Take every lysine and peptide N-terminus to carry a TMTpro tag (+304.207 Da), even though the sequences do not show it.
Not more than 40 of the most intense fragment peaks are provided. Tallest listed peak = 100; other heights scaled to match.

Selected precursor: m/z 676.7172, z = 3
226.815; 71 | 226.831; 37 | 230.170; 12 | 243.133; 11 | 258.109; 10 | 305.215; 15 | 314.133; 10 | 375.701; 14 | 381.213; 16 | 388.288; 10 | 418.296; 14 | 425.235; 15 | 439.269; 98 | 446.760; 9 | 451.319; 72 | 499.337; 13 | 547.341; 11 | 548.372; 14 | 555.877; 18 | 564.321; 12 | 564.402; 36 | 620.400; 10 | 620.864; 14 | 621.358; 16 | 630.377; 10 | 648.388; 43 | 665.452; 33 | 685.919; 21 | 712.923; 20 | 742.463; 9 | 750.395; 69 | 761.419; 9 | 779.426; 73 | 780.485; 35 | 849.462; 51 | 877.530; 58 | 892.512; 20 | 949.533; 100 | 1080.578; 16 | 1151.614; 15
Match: IETMLGMAPN[+0.9840]TLK - confident, 99%
Molecular formula: C77[13C]14H156N16[15N]4O26S2 | Calculated mass: 2027.1292 Da | Error: +0.3 ppm | Bond coverage: 12 of 12 | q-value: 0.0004 | Measured neutral mass: 2027.130 Da
Ion assignments:
451.319,y1
564.402,y2
665.452,y3
780.485,y4
877.530,y5
439.269,y5++
418.296,b1
547.341,b2
648.388,b3
779.426,b4
892.512,b5
949.533,b6
1080.578,b7
1151.614,b8
630.377,b3-H2O
761.419,b4-H2O
314.133,internal PN[+0.9840]T
305.215,whole tag

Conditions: For digestion, trypsin was used. Data acquired on Orbitrap Fusion Lumos.